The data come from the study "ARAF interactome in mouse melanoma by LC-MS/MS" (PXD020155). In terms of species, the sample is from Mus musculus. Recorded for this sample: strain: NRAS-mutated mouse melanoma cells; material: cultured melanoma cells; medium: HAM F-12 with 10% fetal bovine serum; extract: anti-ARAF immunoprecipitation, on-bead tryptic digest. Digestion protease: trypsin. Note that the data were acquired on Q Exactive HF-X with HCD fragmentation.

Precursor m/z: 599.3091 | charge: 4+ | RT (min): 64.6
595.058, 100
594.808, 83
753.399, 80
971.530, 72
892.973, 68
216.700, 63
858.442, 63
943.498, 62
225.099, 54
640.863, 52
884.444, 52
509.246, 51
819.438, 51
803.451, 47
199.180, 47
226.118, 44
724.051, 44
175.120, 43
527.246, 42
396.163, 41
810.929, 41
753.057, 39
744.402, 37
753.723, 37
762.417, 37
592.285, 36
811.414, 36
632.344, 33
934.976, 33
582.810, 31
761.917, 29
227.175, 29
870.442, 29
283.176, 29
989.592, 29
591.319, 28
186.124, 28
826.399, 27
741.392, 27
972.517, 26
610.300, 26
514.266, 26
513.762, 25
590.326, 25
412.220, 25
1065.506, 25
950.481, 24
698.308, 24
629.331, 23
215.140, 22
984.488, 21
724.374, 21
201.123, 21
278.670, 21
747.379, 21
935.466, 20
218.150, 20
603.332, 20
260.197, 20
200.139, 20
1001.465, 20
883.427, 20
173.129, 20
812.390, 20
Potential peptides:
1. HSGNITFDEIVNIARQMRHR (prob. 0.99)
Modifications: none; Chemical formula: C101H164N36O30S; Calculated monoisotopic mass: 2393.2135 Da; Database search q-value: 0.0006; Taxon: Mus musculus; Observed mass: 2393.207 Da
Explained peaks: 175.120 [y1] | 215.140 [int. IT] | 225.099 [b2] | 396.163 [b4] | 509.246 [b5] | 582.810 [y9-NH3²⁺] | 591.319 [y9²⁺] | 592.285 [b6-H2O] | 594.808 [parent-H2O⁴⁺] | 595.058 [parent-NH3⁴⁺] | 610.300 [b6] | 629.331 [y15³⁺] | 632.344 [y10-NH3²⁺] | 640.863 [y10²⁺] | 724.051 [y18³⁺] | 747.379 [b14-H2O²⁺] | 753.057 [y19³⁺] | 753.399 [y12-NH3²⁺] | 761.917 [y12²⁺] | 762.417 [y12²⁺ isotope] | 810.929 [y13-NH3²⁺] | 819.438 [y13²⁺] | 884.444 [y14-NH3²⁺] | 892.973 [y14²⁺] | 934.976 [y15-NH3²⁺] | 943.498 [y15²⁺]